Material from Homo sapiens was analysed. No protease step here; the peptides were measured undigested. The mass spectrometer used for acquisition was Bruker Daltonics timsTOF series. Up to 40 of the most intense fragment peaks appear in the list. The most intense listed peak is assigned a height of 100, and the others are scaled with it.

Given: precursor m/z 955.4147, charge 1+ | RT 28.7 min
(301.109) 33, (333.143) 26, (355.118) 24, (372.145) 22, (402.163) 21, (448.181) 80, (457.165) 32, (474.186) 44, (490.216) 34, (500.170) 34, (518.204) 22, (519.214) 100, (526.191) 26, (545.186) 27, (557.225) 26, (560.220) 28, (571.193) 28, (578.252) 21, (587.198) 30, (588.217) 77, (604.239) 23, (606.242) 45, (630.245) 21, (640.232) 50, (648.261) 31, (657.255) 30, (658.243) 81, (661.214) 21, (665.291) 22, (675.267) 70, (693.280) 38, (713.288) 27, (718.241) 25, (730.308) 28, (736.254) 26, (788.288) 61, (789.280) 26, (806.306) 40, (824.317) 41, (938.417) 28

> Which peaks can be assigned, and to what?
internal-AND	301.109
b3+	333.143
internal-ANDA	372.145
b4+	448.181
y5-H2O+	490.216
b5+	519.214
a6+	578.252
b6-H2O+	588.217
b6+	606.242
a7+	665.291
b7-H2O+	675.267
b7+	693.280
b8-H2O+	806.306
b8+	824.317

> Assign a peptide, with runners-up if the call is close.
FANDASSML
Estimated confidence: firm, 99%

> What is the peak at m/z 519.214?
Ion b5+ is the peak at m/z 519.214: the first 5 residues (FANDA), charge 1+.

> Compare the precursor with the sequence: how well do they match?
Calculated m/z: 955.4190; error: -4.5 ppm.

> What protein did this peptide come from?
Inositol 1,4,5-trisphosphate-gated calcium channel ITPR3 (ITPR3, Q14573), residues 444 to 452.

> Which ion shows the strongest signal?
The ion b5+ accounts for m/z 519.214: the first 5 residues (FANDA), charge 1+.